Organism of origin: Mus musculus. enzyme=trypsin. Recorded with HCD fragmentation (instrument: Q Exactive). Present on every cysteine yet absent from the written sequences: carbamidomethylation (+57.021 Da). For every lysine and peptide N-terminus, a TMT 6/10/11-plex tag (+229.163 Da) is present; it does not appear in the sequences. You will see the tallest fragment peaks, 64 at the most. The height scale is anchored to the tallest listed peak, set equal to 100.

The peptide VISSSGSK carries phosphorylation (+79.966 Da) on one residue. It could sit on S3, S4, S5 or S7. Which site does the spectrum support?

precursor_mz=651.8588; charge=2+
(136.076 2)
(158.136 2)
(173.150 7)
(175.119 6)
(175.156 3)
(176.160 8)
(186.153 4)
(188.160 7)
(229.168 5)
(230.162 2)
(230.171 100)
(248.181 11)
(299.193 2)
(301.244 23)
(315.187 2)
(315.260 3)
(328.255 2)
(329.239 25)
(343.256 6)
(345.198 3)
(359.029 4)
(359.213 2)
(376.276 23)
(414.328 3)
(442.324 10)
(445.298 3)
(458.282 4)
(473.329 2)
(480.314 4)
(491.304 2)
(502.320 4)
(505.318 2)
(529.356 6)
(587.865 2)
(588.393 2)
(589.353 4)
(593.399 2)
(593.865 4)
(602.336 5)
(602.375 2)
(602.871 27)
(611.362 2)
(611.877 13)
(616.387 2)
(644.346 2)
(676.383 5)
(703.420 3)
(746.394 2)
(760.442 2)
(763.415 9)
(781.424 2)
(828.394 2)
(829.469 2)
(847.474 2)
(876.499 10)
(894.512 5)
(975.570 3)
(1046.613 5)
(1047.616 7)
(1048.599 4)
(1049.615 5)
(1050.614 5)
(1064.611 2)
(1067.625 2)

S7 is the site: VISSSGS[Phospho]K. Looking at b5 at 703.420 and b6 at 760.442, the match is with S7, not with S5. Evidence: b4 at 616.387, b5 at 703.420 and b6 at 760.442. Fits S7. Does not fit S4. A modification at S7 accounts for b3 at 529.356, b4 at 616.387 and b5 at 703.420, whereas one at S3 does not.

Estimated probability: 99%
Peak labels: 230.171: intact tag | 602.871: p-H3PO4^2 | 329.239: b1 | 301.244: a1 | 376.276: y1 | 442.324: b2 | 876.499: y7-H3PO4 | 763.415: y6-H3PO4 | 529.356: b3 | 676.383: y5-H3PO4 | 589.353: y4-H3PO4 | 502.320: y3-H3PO4 | 445.298: y2-H3PO4 | 414.328: a2 | 703.420: b5 | 616.387: b4 | 760.442: b6 | 588.393: a4 | 829.469: b7-H3PO4